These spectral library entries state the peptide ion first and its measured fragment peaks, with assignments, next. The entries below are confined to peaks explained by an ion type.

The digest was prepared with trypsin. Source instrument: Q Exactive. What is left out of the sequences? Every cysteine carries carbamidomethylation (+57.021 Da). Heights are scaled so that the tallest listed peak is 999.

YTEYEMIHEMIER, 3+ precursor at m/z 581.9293
136.076 999 immonium Y
175.119 156 y1
203.102 56 TE-CO internal
213.087 28 TE-H2O internal
217.137 50 MI-CO internal
231.097 79 TE internal
237.123 170 a2
243.134 12 IE internal
245.131 13 MI internal
247.107 143 b2-H2O
261.090 25 EM internal
265.118 140 b2
267.108 32 HE internal
275.103 36 EY-H2O internal
293.113 148 EY internal
304.161 24 y2
376.150 32 b3-H2O
404.145 41 EYE-H2O internal
417.246 38 y3
422.155 53 EYE internal
424.153 45 YEM internal
511.233 31 EMIH internal
523.203 23 TEYE internal
548.286 97 y4
677.329 141 y5
814.388 231 y6
927.471 99 y7
1058.512 65 y8
1187.553 58 y9
Conf.: high

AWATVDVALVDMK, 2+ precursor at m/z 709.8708
104.053 185 immonium M
129.103 509 y1-H2O
130.087 75 y1-NH3
147.113 240 y1
159.092 340 immonium W
230.129 547 a2
258.124 999 b2
278.154 278 y2
286.140 94 DVA internal
316.150 99 TVD internal
329.160 102 b3
393.181 178 y3
399.224 102 DVAL internal
412.198 75 b4-H2O
430.209 54 b4
492.250 200 y4
605.334 191 y5
676.370 223 y6
775.437 103 y7
890.468 364 y8
989.532 86 y9
1090.583 176 y10
1161.617 293 y11
Conf.: high